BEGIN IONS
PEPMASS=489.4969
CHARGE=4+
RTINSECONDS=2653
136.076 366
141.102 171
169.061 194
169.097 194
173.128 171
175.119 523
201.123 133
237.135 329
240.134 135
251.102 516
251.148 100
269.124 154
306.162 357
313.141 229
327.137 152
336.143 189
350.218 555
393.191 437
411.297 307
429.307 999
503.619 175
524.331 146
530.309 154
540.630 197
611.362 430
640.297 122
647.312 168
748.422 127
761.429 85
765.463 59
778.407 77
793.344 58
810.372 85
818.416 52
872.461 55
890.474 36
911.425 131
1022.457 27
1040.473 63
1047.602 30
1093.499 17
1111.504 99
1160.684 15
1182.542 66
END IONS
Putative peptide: VHLPTQPAAETYSEFHK (0.99)
Bond coverage: 9 of 16; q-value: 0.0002; Protein match: BCL-6 corepressor (Bcor, Q8CGN4); Order taken from the database: V1-H2, P4-Q6, S13-K17
Fragment assignments:
136.076  imm. Y
237.135  b(2)
240.134  internal PAA
350.218  b(3)
530.309  b(5)-H2O
640.297  y(11)++
647.312  y(5)
793.344  y(6)-NH3
810.372  y(6)
911.425  y(7)
1022.457  y(8)-H2O
1040.473  y(8)
1093.499  y(9)-H2O
1111.504  y(9)
1182.542  y(10)
Looks chimeric with: EGGAEGGPHLSVLHSVLHR (4+), giving y(1) 175.119, y(4) 524.331, y(5) 611.362, y(6) 748.422, y(9) 1047.602, y(10) 1160.684

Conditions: Taxon: Mus musculus. Sample conditions: material: nuclear extract; extract: GFP-trap immunoprecipitate. Cleavage enzyme: trypsin. MS/MS on Q Exactive HF-X, fragmentation by HCD.